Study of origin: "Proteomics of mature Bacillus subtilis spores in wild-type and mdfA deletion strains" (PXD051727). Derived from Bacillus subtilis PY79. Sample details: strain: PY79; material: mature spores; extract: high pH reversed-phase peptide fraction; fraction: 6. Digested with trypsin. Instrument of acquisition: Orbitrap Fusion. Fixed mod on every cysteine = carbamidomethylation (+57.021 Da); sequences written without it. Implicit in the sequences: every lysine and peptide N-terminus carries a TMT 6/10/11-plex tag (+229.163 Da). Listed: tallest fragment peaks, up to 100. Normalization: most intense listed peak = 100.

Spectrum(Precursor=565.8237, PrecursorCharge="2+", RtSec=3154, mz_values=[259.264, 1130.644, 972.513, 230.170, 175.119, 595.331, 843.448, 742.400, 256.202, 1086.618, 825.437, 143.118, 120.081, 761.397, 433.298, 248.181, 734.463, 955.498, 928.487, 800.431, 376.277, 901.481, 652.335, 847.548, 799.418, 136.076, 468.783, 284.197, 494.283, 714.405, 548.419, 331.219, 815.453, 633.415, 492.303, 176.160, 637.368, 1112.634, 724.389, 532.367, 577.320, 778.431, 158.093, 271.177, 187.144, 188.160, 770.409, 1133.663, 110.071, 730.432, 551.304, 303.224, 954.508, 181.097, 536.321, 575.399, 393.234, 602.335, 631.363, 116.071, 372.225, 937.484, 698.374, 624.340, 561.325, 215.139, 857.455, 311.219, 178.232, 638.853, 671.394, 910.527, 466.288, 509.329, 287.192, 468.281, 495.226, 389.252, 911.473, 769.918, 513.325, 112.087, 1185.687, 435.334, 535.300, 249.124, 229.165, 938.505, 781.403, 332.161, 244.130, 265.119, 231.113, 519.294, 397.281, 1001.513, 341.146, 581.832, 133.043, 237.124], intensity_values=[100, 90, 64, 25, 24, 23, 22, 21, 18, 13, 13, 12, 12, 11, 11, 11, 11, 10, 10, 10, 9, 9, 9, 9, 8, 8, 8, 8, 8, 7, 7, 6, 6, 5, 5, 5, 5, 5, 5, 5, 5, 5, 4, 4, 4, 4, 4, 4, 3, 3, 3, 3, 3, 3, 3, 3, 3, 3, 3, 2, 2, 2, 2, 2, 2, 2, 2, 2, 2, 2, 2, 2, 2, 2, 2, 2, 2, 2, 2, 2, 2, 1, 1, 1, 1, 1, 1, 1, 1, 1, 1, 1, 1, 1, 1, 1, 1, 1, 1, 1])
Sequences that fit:
  TYTFTIR - very high, 99%
PTMs: only the fixed ones
Theoretical neutral mass: 1129.6334 Da
Share of listed intensity explained: 40%
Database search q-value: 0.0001
Measured neutral mass: 1129.633 Da
Peak labels:
precursor: 1130.64
cleaved tag: 230.17
y1: 175.12
b3: 595.33
b5: 843.45
b4: 742.40
b5-18: 825.44
imm. F: 120.08
y6: 800.43
imm. Y: 136.08
b2: 494.28
a4: 714.41
b1: 331.22
a5: 815.45
y5: 637.37
b4-18: 724.39
b3-18: 577.32
y1-17: 158.09
y2-17: 271.18
a1: 303.22
y4: 536.32
y3-17: 372.23
a2: 466.29
y3: 389.25
imm. R-17: 112.09
y4-17: 519.29